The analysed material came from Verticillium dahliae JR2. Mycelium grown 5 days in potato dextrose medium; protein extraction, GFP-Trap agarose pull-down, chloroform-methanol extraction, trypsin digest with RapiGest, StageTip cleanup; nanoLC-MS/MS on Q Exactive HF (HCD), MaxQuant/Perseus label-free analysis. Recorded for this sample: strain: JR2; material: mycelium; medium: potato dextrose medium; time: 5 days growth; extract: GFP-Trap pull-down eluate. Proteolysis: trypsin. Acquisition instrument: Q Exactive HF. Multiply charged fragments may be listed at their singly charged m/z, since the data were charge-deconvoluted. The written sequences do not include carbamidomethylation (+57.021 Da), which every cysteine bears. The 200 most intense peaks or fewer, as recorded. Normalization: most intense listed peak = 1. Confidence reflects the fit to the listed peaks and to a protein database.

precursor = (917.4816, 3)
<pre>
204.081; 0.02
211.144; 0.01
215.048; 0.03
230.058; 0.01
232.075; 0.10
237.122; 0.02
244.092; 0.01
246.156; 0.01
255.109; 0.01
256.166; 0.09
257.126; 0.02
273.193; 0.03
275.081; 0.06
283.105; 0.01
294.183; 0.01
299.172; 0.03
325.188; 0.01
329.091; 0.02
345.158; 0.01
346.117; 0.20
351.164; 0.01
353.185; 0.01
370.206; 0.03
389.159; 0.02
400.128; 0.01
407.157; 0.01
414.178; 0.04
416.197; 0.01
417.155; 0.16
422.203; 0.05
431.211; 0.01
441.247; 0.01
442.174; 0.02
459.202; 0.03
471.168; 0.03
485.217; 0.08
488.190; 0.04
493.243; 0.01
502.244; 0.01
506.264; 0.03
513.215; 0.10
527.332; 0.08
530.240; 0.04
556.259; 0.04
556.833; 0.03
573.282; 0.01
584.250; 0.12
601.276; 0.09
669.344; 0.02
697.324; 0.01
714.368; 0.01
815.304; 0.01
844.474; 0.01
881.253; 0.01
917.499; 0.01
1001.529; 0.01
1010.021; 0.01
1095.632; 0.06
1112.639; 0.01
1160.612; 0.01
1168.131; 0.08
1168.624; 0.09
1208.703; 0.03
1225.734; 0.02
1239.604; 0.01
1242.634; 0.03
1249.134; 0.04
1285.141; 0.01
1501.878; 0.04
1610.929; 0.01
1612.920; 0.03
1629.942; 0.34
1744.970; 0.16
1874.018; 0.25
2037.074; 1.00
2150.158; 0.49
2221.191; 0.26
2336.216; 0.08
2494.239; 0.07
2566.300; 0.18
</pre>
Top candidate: AIACNAIYEDQYLLGTSLARPAIAR (0.99)
Modifications: only the fixed ones | Formula: C121H196N34O37S | Calculated mass: 2749.4221 Da | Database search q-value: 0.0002 | Observed mass: 2749.423 Da | Order not fixed by the main ion series: A1-I2, Y12-L13, G15-R20, P21-I23, A24-R25
Ion assignments:
246.156  y2
527.332  y5
1112.639  y11
556.833  y11(2+)
1225.734  y12
1501.878  y14
1629.942  y15
1744.970  y16
1874.018  y17
2037.074  y18
2150.158  y19
2221.191  y20
1168.131  y21(2+)
2566.300  y23
256.166  b3
416.197  b4
530.240  b5
601.276  b6
714.368  b7
1095.632  y11-NH3
1208.703  y12-NH3
1612.920  y15-NH3
1010.021  y18-H2O(2+)
513.215  b5-NH3
584.250  b6-NH3
697.324  b7-NH3
502.244  a5
573.282  a6
204.081  int AC-CO
232.075  int AC
244.092  int DQ
275.081  int CN
299.172  int NAI
345.158  int IAC
346.117  int ACN
407.157  int DQY
417.155  int ACNA
459.202  int IACN
1168.624  y21(2+) 13C